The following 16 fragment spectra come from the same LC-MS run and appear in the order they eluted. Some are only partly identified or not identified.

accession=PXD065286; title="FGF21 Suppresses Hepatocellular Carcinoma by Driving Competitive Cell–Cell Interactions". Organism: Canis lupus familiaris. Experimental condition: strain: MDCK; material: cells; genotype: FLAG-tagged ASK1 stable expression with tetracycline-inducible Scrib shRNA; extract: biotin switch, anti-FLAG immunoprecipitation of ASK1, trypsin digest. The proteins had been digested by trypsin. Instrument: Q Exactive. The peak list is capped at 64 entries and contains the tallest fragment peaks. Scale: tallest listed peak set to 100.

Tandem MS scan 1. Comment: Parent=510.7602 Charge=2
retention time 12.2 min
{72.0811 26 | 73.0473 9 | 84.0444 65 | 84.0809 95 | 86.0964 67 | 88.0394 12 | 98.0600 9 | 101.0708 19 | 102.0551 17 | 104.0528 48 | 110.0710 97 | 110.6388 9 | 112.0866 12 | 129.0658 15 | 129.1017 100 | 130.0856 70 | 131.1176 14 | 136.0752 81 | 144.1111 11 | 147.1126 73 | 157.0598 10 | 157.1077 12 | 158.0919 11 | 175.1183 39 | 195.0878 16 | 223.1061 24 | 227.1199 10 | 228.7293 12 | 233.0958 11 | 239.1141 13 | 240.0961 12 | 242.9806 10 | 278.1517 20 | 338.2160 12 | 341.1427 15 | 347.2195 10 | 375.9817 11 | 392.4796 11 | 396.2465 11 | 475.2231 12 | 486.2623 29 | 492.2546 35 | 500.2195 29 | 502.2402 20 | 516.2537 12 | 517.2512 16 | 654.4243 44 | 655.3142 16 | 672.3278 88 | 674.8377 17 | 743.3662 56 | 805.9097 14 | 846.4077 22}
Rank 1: RLTDADAMK, probability 75%
Peaks accounted for: 84.0809 K-NH3 immonium, 86.0964 L/I immonium, 88.0394 D immonium, 104.0528 M immonium, 112.0866 R-NH3 immonium, 129.1017 y1-H2O, 130.0856 y1-NH3, 147.1126 y1, 278.1517 y2, 486.2623 b4, 502.2402 prec-NH3++, 672.3278 b6, 743.3662 b7, 846.4077 y8-H2O

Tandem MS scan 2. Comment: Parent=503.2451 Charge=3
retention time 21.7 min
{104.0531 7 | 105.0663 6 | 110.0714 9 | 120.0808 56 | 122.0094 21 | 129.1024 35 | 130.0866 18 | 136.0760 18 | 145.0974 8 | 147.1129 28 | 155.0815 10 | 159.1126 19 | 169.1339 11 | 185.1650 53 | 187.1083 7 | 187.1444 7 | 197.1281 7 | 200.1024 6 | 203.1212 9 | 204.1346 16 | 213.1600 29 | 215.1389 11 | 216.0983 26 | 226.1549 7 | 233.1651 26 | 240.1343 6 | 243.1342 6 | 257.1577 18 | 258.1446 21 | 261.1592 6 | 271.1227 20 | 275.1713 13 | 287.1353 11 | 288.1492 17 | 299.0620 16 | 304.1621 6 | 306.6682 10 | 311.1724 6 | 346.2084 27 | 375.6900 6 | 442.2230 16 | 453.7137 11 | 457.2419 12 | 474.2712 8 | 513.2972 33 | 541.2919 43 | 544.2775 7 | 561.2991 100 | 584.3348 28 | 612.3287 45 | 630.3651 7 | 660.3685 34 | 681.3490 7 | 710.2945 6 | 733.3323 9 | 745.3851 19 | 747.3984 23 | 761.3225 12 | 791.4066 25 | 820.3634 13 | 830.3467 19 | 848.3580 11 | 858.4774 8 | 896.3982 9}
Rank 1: MRPGVAC[+45.9877]SVSQAQK, probability 90%
Peaks accounted for: 104.0531 M immonium, 129.1024 y1-H2O, 130.0866 y1-NH3, 147.1129 y1, 155.0815 internal PG, 159.1126 internal SV-CO, 187.1083 internal SV, 200.1024 internal QA, 216.0983 internal SQ, 258.1446 y2-NH3, 271.1227 b2-NH3, 275.1713 y2, 287.1353 internal SQA, 288.1492 b2, 306.6682 b6++, 346.2084 y3, 442.2230 b4, 457.2419 y4-NH3, 474.2712 y4, 513.2972 a5, 541.2919 b5, 544.2775 y5-NH3, 561.2991 y5, 584.3348 a6, 612.3287 b6, 660.3685 y6, 733.3323 a7, 747.3984 y7, 761.3225 b7, 820.3634 a8, 830.3467 b8-H2O, 848.3580 b8, 896.3982 y8

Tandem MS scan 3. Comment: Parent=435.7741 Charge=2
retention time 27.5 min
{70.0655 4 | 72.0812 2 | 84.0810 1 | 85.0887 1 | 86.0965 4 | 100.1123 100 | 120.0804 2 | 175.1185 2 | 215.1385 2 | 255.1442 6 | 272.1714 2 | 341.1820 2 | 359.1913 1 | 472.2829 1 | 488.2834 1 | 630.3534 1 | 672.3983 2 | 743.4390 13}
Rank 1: not identified

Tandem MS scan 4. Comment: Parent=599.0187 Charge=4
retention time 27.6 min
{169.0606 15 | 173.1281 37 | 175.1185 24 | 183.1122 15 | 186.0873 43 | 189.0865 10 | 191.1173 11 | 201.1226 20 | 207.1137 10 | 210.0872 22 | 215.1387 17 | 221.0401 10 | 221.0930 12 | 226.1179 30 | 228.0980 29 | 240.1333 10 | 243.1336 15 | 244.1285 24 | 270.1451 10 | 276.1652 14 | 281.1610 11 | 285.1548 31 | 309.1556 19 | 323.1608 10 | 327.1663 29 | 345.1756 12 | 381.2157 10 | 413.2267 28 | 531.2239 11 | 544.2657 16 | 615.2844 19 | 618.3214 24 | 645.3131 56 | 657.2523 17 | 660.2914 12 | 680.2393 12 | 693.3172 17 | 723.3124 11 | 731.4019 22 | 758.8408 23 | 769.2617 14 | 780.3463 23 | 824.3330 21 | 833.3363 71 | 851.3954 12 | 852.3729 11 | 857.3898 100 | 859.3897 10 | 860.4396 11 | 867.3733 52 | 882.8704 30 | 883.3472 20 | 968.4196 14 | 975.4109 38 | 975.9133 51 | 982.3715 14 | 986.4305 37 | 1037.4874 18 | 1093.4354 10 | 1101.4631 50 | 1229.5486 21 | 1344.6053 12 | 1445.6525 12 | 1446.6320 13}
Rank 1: VGSTVGQVC[+45.9877]ATDKDEPDTMHTR, probability 90%
Peaks accounted for: 173.1281 internal TV-CO, 175.1185 y1, 183.1122 internal TV-H2O, 186.0873 internal GQ, 189.0865 internal ST, 201.1226 internal TV, 207.1137 y3++, 221.0401 internal C[+45.9877]A, 226.1179 b3-H2O, 244.1285 b3, 276.1652 y2, 285.1548 internal VGQ, 323.1608 y5++, 327.1663 b4-H2O, 345.1756 b4, 413.2267 y3, 544.2657 y4, 615.2844 y10++, 645.3131 y5, 723.3124 y12++, 758.8408 y13++, 824.3330 y14-H2O++, 833.3363 y14++, 857.3898 y7, 859.3897 b9-H2O, 882.8704 y15++, 968.4196 y8-H2O, 975.4109 y17++, 975.9133 y17++ 13C, 986.4305 y8, 1101.4631 y9, 1229.5486 y10, 1344.6053 y11, 1445.6525 y12

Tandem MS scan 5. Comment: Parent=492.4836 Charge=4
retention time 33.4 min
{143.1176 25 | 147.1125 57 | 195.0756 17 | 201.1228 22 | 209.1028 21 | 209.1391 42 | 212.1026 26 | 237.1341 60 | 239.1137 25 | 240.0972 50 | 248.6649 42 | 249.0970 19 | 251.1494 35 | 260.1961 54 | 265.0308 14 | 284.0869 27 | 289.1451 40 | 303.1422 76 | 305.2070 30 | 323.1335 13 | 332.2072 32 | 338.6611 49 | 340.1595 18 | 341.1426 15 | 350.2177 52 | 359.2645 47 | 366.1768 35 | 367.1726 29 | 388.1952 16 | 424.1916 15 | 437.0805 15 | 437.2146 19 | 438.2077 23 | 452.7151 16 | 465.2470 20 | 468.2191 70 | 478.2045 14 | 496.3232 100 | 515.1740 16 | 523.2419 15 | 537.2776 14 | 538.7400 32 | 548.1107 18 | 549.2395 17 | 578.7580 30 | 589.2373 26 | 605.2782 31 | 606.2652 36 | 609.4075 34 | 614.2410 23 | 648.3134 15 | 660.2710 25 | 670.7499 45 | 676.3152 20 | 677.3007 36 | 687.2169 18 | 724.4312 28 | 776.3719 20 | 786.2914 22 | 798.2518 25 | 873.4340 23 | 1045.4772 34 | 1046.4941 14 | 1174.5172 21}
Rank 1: QQTQHAVEGDC[+45.9877]DIHVLK, probability 90%
Species: Bos taurus
Peaks accounted for: 147.1125 y1, 209.1028 internal HA, 209.1391 internal HV-CO, 237.1341 internal HV, 239.1137 b2-H2O, 240.0972 b2-NH3, 248.6649 y4++, 251.1494 internal IH, 260.1961 y2, 265.0308 internal DC[+45.9877], 303.1422 b5-H2O++, 305.2070 y5++, 338.6611 b6-H2O++, 340.1595 b3-H2O, 341.1426 b3-NH3, 350.2177 internal IHV, 359.2645 y3, 366.1768 internal DIH, 367.1726 internal TQH, 388.1952 b7-H2O++, 437.0805 internal GDC[+45.9877]D, 437.2146 y7++, 438.2077 internal TQHA, 452.7151 b8-H2O++, 465.2470 internal DIHV, 468.2191 b4-H2O, 496.3232 y4, 515.1740 internal C[+45.9877]DIH, 523.2419 y9++, 538.7400 b10-H2O++, 578.7580 y10-H2O++, 605.2782 b5-H2O, 606.2652 b5-NH3, 609.4075 y5, 670.7499 b12-H2O++, 676.3152 b6-H2O, 677.3007 b6-NH3, 724.4312 y6, 776.3719 b7-NH3, 873.4340 y7, 1045.4772 y9, 1174.5172 y10

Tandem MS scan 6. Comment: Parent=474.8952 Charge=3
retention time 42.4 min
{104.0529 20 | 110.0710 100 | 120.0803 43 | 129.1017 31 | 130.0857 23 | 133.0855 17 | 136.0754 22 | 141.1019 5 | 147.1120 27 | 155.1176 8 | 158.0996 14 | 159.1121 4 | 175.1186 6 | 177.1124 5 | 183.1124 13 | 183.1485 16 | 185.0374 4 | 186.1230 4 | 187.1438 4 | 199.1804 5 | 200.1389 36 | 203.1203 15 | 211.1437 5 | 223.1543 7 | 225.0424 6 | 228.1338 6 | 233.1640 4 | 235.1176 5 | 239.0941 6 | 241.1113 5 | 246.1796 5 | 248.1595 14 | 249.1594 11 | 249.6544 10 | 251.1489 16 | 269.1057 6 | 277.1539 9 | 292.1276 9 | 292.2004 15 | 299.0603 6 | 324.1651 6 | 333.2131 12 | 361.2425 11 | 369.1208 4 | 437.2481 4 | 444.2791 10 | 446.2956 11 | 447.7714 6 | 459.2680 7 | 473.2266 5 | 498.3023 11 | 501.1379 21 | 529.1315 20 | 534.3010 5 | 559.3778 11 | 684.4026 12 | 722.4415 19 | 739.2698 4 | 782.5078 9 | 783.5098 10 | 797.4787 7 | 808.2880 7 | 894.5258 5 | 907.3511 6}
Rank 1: [-17.0265]-QC[+45.9877]MHPLSVHLTK, probability 90%
Peaks accounted for: 104.0529 M immonium, 110.0710 H immonium, 129.1017 y1-H2O, 130.0857 y1-NH3, 147.1120 y1, 248.1595 y2, 249.6544 y4++, 324.1651 internal SVH, 361.2425 y3, 437.2481 internal LSVH, 447.7714 y8++, 498.3023 y4, 501.1379 a4, 529.1315 b4, 534.3010 internal PLSVH, 684.4026 y6, 739.2698 b6, 797.4787 y7, 808.2880 b7-H2O, 894.5258 y8, 907.3511 b8-H2O
Looks chimeric with: NLYIISVK (2+, m/z 475.29): 228.1338 b2, 246.1796 y2, 333.2131 y3, 446.2956 y4, 559.3778 y5, 722.4415 y6

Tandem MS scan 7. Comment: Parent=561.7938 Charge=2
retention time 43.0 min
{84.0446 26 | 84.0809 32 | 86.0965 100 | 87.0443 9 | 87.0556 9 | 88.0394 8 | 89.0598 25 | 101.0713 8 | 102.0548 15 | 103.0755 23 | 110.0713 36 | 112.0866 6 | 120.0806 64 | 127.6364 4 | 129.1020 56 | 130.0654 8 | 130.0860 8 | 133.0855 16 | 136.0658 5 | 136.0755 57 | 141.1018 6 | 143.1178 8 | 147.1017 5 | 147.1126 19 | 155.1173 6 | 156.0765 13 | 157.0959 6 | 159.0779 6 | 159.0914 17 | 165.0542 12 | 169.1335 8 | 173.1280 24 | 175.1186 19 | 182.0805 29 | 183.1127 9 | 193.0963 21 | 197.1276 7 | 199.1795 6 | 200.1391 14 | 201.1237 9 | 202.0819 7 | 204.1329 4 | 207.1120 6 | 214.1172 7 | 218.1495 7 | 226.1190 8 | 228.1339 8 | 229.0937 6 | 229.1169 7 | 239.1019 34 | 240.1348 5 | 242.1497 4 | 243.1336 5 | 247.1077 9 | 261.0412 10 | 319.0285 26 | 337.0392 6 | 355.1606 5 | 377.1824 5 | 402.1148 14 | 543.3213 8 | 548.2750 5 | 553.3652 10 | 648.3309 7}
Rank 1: no confident match

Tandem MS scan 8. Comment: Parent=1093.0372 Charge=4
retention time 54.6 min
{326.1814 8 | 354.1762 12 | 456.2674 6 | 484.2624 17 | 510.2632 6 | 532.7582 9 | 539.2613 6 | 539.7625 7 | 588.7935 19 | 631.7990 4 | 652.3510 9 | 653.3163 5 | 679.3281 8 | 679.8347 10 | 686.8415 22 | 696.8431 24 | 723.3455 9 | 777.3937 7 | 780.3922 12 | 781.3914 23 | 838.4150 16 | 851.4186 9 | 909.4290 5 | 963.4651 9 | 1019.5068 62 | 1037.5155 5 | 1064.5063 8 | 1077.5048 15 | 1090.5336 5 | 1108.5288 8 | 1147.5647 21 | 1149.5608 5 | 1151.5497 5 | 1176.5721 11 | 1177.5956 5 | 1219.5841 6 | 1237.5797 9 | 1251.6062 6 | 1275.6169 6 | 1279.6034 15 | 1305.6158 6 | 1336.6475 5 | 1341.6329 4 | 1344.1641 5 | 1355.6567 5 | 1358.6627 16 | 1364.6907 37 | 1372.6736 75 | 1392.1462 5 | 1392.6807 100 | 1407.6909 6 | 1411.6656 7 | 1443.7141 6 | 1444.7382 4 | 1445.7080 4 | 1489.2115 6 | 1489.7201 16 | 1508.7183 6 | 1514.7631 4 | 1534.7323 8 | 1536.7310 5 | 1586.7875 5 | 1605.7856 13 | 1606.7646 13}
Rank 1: unknown

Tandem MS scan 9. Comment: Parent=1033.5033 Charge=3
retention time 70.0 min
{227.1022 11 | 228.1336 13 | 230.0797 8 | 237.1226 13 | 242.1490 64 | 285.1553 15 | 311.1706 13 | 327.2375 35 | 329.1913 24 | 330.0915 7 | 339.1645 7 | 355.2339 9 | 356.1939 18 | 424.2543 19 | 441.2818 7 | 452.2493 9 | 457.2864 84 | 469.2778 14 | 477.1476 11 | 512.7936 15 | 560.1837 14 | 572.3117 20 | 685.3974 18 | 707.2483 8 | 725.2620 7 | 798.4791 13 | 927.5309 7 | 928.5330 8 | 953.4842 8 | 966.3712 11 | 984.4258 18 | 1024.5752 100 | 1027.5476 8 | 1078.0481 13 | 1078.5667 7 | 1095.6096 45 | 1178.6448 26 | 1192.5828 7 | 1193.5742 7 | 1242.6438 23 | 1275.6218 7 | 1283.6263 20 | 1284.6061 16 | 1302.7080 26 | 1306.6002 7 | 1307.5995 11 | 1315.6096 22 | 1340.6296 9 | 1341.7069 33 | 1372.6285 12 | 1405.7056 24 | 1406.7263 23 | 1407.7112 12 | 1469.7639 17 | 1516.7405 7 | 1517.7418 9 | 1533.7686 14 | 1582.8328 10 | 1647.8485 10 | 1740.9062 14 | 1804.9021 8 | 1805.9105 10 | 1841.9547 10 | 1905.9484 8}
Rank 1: LAGINPC[+45.9877]TETFTGTLQYM[+15.9949]APEIIDKGPR, probability 90%
Species: Canis lupus
Peaks accounted for: 227.1022 internal PE, 228.1336 internal IN, 242.1490 b3, 285.1553 internal GIN, 327.2375 a4, 329.1913 y3, 355.2339 b4, 356.1939 internal AGIN, 441.2818 a5, 452.2493 b5-NH3, 457.2864 y4, 469.2778 b5, 477.1476 internal PC[+45.9877]TE, 512.7936 y9++, 572.3117 y5, 685.3974 y6, 725.2620 internal PC[+45.9877]TETF, 798.4791 y7, 927.5309 y8, 928.5330 y8 13C, 953.4842 y17++, 1024.5752 y9, 1095.6096 y10, 1178.6448 y11-CH4SO, 1192.5828 y21++, 1242.6438 y11, 1306.6002 y23-H2O++, 1315.6096 y23++, 1340.6296 y24-CH4SO++, 1341.7069 y12-CH4SO, 1372.6285 y24++, 1405.7056 y12, 1469.7639 y13-CH4SO, 1516.7405 y13-NH3, 1517.7418 y13-NH3 13C, 1533.7686 y13, 1804.9021 y16, 1805.9105 y16 13C, 1841.9547 y17-CH4SO, 1905.9484 y17

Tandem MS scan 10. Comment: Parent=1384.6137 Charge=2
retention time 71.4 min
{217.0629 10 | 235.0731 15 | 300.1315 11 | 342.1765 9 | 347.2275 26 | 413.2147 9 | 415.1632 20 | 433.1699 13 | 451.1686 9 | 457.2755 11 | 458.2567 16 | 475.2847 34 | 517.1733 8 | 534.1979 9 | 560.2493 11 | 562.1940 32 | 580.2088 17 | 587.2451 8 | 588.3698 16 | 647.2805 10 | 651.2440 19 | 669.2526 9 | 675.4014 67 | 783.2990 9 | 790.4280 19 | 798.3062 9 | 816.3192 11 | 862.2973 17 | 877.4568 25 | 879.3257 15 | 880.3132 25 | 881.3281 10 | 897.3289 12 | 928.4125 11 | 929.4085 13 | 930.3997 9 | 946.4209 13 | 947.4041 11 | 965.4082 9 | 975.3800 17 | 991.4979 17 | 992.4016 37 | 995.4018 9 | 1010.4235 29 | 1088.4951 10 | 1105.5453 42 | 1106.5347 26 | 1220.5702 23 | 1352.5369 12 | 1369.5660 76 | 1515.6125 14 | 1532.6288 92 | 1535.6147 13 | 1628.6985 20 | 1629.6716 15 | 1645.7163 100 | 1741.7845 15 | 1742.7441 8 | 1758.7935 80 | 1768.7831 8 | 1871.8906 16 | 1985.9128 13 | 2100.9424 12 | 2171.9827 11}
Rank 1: ESFSM[+15.9949]ANNIILYC[+45.9877]DNNSDSLQSLK, probability 90%
Species: Canis lupus
Peaks accounted for: 217.0629 internal SM[+15.9949]-H2O, 235.0731 internal SM[+15.9949], 300.1315 internal ANN, 342.1765 internal NNI, 347.2275 y3, 413.2147 internal ANNI, 433.1699 b4-H2O, 457.2755 y4-H2O, 458.2567 y4-NH3, 475.2847 y4, 580.2088 b5-H2O, 588.3698 y5, 651.2440 b6-H2O, 669.2526 b6, 675.4014 y6, 783.2990 b7, 790.4280 y7, 877.4568 y8, 879.3257 b8-H2O, 880.3132 b8-NH3, 897.3289 b8, 946.4209 b9-CH4SO, 991.4979 y9, 992.4016 b9-H2O, 1010.4235 b9, 1105.5453 y10, 1220.5702 y11, 1352.5369 y12-NH3, 1369.5660 y12, 1515.6125 y13-NH3, 1532.6288 y13, 1628.6985 y14-NH3, 1645.7163 y14, 1741.7845 y15-NH3, 1758.7935 y15, 1871.8906 y16, 1985.9128 y17

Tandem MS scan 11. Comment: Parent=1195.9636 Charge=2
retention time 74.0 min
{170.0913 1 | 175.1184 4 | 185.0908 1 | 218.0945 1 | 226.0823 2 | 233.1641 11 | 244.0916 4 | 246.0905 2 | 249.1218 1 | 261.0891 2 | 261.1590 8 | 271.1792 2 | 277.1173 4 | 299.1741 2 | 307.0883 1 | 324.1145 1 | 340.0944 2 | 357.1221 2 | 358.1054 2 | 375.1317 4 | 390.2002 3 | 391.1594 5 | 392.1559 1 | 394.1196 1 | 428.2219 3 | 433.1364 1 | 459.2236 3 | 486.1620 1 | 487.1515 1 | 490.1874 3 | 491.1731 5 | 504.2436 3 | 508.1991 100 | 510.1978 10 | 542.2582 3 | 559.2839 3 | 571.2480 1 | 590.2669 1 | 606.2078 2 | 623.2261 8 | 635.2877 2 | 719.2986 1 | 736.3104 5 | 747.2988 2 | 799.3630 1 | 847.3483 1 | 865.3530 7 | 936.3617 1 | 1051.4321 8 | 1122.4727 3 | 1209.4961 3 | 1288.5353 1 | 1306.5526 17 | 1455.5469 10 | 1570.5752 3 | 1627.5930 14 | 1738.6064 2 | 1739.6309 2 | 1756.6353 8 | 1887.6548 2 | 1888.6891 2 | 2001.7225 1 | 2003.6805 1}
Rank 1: LFENMEGDC[+45.9877]PSAWEIDPSC[+45.9877]R, probability 90%
Peaks accounted for: 175.1184 y1, 185.0908 internal PS, 218.0945 internal NM-CO, 226.0823 internal EN-H2O, 233.1641 a2, 244.0916 internal EN, 246.0905 internal NM, 249.1218 internal FE-CO, 261.0891 internal ME, 261.1590 b2, 277.1173 internal FE, 307.0883 y2-NH3, 324.1145 y2, 357.1221 internal ENM-H2O, 375.1317 internal ENM, 390.2002 b3, 391.1594 internal FEN, 394.1196 y3-NH3, 433.1364 internal MEGD, 490.1874 y4-H2O, 491.1731 y4-NH3, 504.2436 b4, 508.1991 y4, 571.2480 internal PSAWE, 623.2261 y5, 635.2877 b5, 736.3104 y6, 747.2988 b6-NH3, 847.3483 y7-H2O, 865.3530 y7, 1051.4321 y8, 1122.4727 y9, 1209.4961 y10, 1288.5353 y11-H2O, 1306.5526 y11, 1455.5469 y12, 1570.5752 y13, 1627.5930 y14, 1756.6353 y15, 2001.7225 y17

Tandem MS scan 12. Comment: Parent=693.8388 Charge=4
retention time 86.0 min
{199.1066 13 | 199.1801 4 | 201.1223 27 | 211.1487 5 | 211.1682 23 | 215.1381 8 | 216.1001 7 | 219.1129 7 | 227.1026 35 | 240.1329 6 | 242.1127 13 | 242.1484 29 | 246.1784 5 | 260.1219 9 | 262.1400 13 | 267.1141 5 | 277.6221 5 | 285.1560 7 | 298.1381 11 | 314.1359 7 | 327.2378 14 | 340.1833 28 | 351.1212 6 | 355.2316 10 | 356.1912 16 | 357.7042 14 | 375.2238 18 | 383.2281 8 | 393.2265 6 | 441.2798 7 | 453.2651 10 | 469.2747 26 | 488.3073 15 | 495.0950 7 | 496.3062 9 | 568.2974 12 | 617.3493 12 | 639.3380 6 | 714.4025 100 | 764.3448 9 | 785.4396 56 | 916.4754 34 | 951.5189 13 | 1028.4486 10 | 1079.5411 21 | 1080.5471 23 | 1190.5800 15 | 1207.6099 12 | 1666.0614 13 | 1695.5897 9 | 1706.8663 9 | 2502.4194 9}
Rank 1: LAGINPC[+45.9877]TETFTGTLQYMAPEIIDK, probability 90%
Species: Canis lupus
Peaks accounted for: 199.1066 internal PE-CO, 215.1381 internal TL, 227.1026 internal PE, 242.1127 internal TGT-H2O, 242.1484 b3, 260.1219 internal TGT, 262.1400 y2, 285.1560 internal GIN, 298.1381 internal APE, 327.2378 a4, 340.1833 internal PEI, 355.2316 b4, 356.1912 internal AGIN, 357.7042 y6++, 375.2238 y3, 393.2265 y7++, 441.2798 a5, 469.2747 b5, 488.3073 y4, 568.2974 internal PEIID, 617.3493 y5, 714.4025 y6, 785.4396 y7, 916.4754 y8, 1028.4486 b10-H2O, 1079.5411 y9, 1080.5471 y9 13C, 1190.5800 y10-NH3, 1207.6099 y10

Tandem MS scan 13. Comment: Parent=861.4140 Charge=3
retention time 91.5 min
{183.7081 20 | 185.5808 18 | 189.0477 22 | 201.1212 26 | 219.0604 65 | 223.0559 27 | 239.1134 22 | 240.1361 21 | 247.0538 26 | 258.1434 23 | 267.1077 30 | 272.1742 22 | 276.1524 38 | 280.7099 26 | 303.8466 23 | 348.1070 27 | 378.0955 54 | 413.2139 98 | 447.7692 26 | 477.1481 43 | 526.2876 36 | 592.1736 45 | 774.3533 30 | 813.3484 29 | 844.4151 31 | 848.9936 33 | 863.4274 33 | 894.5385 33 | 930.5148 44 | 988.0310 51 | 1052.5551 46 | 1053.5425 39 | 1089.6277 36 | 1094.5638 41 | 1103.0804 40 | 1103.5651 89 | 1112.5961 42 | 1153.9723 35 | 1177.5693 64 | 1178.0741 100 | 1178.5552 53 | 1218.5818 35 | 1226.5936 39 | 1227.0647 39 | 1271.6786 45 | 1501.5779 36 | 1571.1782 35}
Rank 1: MPC[+45.9877]TEDYLSLILNRLC[+45.9877]VLHEK, probability 90%
Species: Bos taurus
Peaks accounted for: 258.1434 y2-H2O, 276.1524 y2, 348.1070 internal PC[+45.9877]T, 378.0955 b3, 413.2139 y3, 477.1481 internal PC[+45.9877]TE, 592.1736 internal PC[+45.9877]TED, 774.3533 y6, 848.9936 y14++, 930.5148 y15++, 988.0310 y16++, 1052.5551 y17++, 1094.5638 y18-NH3++, 1103.0804 y18++, 1177.5693 y19++, 1178.0741 y19++ 13C, 1218.5818 b20++

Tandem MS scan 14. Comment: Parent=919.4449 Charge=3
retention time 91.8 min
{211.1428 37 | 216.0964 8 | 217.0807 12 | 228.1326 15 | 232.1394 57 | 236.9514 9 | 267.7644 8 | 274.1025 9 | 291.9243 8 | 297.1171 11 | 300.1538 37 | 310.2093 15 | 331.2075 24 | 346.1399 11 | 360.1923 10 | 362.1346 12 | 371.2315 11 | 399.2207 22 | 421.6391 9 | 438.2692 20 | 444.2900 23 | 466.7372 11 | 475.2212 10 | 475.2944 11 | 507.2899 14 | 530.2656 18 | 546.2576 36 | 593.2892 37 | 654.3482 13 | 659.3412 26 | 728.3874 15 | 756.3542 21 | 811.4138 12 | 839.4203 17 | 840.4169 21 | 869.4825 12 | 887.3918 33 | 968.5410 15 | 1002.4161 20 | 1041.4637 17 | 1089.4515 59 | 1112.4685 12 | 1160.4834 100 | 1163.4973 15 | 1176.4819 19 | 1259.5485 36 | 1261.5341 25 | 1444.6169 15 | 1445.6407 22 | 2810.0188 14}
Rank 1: ALDVM[+15.9949]IPLVQSEGQVASDMYC[+45.9877]LVGR, probability 90%
Species: Canis lupus
Peaks accounted for: 211.1428 internal IP, 216.0964 internal QS, 217.0807 internal SE, 228.1326 internal VQ, 232.1394 y2, 274.1025 internal SEG, 300.1538 b3, 310.2093 internal PLV, 331.2075 y3, 360.1923 internal VM[+15.9949]I, 362.1346 internal DVM[+15.9949], 399.2207 b4, 438.2692 internal PLVQ, 444.2900 y4, 475.2212 internal LDVM[+15.9949], 546.2576 b5, 593.2892 y5, 659.3412 b6, 756.3542 y6, 869.4825 b8, 887.3918 y7, 968.5410 b9, 1002.4161 y8, 1089.4515 y9, 1160.4834 y10, 1259.5485 y11, 1444.6169 y13

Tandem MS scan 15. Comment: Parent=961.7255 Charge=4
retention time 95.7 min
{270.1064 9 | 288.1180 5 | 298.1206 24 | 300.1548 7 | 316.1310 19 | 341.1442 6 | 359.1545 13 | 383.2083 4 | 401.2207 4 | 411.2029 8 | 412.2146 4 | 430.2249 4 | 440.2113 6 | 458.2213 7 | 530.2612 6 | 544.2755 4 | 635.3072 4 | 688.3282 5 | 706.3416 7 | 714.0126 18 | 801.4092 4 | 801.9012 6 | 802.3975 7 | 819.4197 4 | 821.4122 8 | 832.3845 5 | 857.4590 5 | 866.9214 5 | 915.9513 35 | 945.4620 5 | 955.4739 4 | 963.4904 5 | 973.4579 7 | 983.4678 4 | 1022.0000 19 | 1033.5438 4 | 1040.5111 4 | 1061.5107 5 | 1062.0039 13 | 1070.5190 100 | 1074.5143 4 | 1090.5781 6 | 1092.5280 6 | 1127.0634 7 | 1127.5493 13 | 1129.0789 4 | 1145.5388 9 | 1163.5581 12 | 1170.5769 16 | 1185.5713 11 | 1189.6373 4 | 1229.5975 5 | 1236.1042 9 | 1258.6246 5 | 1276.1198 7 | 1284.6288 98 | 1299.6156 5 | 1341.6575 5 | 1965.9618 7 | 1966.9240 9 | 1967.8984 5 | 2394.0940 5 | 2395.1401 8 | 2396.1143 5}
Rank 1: GTEAVGSTFLEAIPMSLPPDVEFNRPFLC[+45.9877]ILYDR, probability 90%
Species: Bos taurus
Peaks accounted for: 270.1064 b3-H2O, 288.1180 b3, 298.1206 internal PMS-H2O, 300.1548 internal EAV, 316.1310 internal PMS, 341.1442 b4-H2O, 359.1545 b4, 440.2113 b5-H2O, 458.2213 b5, 714.0126 y17+++, 801.9012 y12++, 802.3975 y12++ 13C, 832.3845 b9-H2O, 915.9513 y14++, 945.4620 b10-H2O, 963.4904 b10, 973.4579 y15++, 1022.0000 y16++, 1061.5107 y17-H2O++, 1062.0039 y17-NH3++, 1070.5190 y17++, 1074.5143 b11-H2O, 1092.5280 b11, 1127.0634 y18++, 1145.5388 b12-H2O, 1163.5581 b12, 1170.5769 y19++, 1185.5713 y9, 1236.1042 y20++, 1258.6246 b13-H2O, 1276.1198 y21-NH3++, 1284.6288 y21++, 1341.6575 y10

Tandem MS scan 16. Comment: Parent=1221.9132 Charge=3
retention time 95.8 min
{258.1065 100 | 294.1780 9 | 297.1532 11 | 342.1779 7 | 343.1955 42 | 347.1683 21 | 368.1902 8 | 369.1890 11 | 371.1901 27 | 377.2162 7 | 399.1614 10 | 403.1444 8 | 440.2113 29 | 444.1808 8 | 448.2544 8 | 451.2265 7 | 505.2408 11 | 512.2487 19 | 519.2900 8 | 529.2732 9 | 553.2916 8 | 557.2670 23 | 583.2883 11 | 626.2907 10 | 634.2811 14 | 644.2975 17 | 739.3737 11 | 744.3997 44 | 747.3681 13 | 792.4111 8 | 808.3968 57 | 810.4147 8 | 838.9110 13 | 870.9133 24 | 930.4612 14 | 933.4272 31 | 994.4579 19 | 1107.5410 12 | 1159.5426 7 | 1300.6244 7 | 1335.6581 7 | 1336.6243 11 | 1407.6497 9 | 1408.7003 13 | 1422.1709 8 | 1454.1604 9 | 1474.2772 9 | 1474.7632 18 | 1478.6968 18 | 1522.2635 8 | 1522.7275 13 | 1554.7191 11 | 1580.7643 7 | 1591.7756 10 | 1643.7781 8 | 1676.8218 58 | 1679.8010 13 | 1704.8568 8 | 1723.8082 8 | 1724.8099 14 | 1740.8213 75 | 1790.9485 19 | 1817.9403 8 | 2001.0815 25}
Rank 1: AADIWSLGC[+45.9877]TIIEM[+15.9949]ATGKPPFYELGEPQAAM[+15.9949]FK, probability 90%
Species: Canis lupus
Peaks accounted for: 258.1065 b3, 294.1780 y2, 297.1532 internal PQA, 342.1779 internal PPF, 343.1955 a4, 368.1902 internal PQAA, 371.1901 b4, 377.2162 y3-CH4SO, 448.2544 y4-CH4SO, 505.2408 internal PPFY, 512.2487 y4, 519.2900 y5-CH4SO, 529.2732 a5, 557.2670 b5, 583.2883 y5, 626.2907 b6-H2O, 634.2811 internal PPFYE, 644.2975 b6, 739.3737 b7-H2O, 744.3997 y7-CH4SO, 747.3681 internal PPFYEL, 808.3968 y7, 838.9110 y15-CH4SO++, 870.9133 y15++, 930.4612 y9-CH4SO, 994.4579 y9, 1107.5410 y10, 1300.6244 y23++, 1422.1709 y26-CH4SO++, 1454.1604 y26++, 1643.7781 y14, 1676.8218 y15-CH4SO, 1723.8082 y15-NH3, 1724.8099 y15-NH3 13C, 1740.8213 y15